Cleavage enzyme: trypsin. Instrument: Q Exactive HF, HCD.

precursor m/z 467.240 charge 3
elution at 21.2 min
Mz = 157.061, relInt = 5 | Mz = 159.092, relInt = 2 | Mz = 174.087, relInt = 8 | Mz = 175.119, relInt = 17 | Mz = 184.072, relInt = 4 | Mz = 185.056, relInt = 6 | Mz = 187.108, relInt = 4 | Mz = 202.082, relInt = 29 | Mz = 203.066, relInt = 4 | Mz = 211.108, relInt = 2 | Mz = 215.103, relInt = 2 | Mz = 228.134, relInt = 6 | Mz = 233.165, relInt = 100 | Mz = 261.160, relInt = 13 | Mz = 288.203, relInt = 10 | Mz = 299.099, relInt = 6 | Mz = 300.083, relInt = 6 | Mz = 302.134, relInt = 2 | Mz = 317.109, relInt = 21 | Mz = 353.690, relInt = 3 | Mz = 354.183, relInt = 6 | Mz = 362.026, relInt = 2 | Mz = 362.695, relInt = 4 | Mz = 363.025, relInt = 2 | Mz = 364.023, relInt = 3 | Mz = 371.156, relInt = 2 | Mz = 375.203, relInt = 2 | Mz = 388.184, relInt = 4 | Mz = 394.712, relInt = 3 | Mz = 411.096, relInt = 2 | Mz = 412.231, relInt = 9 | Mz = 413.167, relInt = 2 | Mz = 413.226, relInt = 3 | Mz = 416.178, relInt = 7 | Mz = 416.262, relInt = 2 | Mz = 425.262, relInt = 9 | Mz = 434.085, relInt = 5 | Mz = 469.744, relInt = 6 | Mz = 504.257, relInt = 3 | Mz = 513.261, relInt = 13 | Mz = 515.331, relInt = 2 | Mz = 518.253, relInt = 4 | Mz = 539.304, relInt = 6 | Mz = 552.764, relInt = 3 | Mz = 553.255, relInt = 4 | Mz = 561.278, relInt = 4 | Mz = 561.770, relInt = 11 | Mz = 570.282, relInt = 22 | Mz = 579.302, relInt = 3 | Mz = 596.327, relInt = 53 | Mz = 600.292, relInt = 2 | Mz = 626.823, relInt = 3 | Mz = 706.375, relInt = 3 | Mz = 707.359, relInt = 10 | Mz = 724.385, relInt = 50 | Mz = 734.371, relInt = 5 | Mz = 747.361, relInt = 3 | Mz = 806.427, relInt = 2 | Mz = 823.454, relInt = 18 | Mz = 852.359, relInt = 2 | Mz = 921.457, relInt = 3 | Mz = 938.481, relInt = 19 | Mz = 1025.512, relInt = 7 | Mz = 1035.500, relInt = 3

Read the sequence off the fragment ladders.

The precursor sits at m/z 467.240 with charge 3+, so the neutral mass is 1398.698 Da.

Take water plus a proton (19.018) as the start and read the y series from the C-terminus:
y1 175.119: +156.101 = R
y2 288.203: +113.084 = L/I
y3 425.262: +137.059 = H
y4 539.304: +114.042 = N
y5 596.327: +57.023 = G
y6 724.385: +128.058 = Q
y7 823.454: +99.069 = V
y8 938.481: +115.027 = D
y9 1025.512: +87.031 = S
Taking the last y ion from MH+ leaves 374.19 = residues not identified by this step

b ladder, starting at 1.007 for a proton, read from the N-terminus:
b2 261.160: +260.153 = a mass that would fit F + L/I
b3 375.203: +114.043 = N

Together the steps give <gap 260.153>NSDVQGNHLR, with each open stretch written as its mass. Each L may be isoleucine.

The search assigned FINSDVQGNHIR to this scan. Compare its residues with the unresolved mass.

260.153: FI, 260.152 by calculation
Total: 1398.700 Da calculated, 1398.698 Da from the precursor.

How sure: near certain
Fragment ions:
* 175.12 = y1 +R
* 288.20 = y2 +I
* 425.26 = y3 +H
* 539.30 = y4 +N
* 596.33 = y5 +G
* 724.39 = y6 +Q
* 362.70 = y6 2+
* 823.45 = y7 +V
* 412.23 = y7 2+
* 938.48 = y8 +D
* 469.74 = y8 2+
* 1025.51 = y9 +S
* 513.26 = y9 2+
* 570.28 = y10 2+ +N
* 626.82 = y11 2+ +I
* 261.16 = b2 +FI
* 375.20 = b3 +N
* 579.30 = y5-NH3
* 707.36 = y6-NH3
* 354.18 = y6-NH3 2+
* 806.43 = y7-NH3
* 921.46 = y8-NH3
* 504.26 = y9-H2O 2+
* 561.28 = y10-H2O 2+
* 561.77 = y10-NH3 2+
* 233.17 = a2
* 174.09 = internal NS-CO
* 184.07 = internal NS-H2O
* 185.06 = internal SD-H2O
* 187.11 = internal DV-CO
* 202.08 = internal NS
* 203.07 = internal SD
* 215.10 = internal DV
* 228.13 = internal IN
* 299.10 = internal NSD-H2O
* 302.13 = internal SDV
* 317.11 = internal NSD
* 416.18 = internal NSDV